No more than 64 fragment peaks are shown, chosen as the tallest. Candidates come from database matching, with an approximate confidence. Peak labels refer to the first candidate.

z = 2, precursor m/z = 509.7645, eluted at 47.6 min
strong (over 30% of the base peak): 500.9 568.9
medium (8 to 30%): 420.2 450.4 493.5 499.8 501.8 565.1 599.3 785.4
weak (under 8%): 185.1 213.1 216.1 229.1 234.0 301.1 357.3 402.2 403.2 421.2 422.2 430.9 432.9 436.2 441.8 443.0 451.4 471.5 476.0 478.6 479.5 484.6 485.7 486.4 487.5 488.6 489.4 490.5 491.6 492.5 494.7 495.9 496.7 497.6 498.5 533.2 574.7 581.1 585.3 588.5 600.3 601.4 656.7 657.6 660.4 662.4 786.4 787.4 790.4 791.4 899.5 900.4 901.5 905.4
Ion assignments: y2 +NT at 234.0 | y3 +W at 420.2 | y6 +KEI at 790.4 | b5 at 599.3 | b6 +W at 785.4 | b7 +N at 899.5 | b7++ at 450.4 | y3-H2O at 402.2 | prec-H2O++ at 500.9 | y3 M+1 at 421.2 | b5 M+1 at 600.3 | b6 M+1 at 786.4 | y6 M+1 at 791.4 | b7 M+1 at 900.4
Call: LDKEIWNT
Probability correct: 99%
Other contenders: none
Mods: none
Calculated monoisotopic mass: 1017.5131 Da
Cleavages seen: 4 of 7
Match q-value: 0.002

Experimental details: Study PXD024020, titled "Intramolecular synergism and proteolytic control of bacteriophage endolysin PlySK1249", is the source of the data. Organisms in this study: Streptococcus agalactiae FSL S3-026 and Streptococcus dysgalactiae subsp. equisimilis SK1249. Digestion of the proteins employed trypsin. Fragment masses are of low resolution, good to about 0.5 m/z.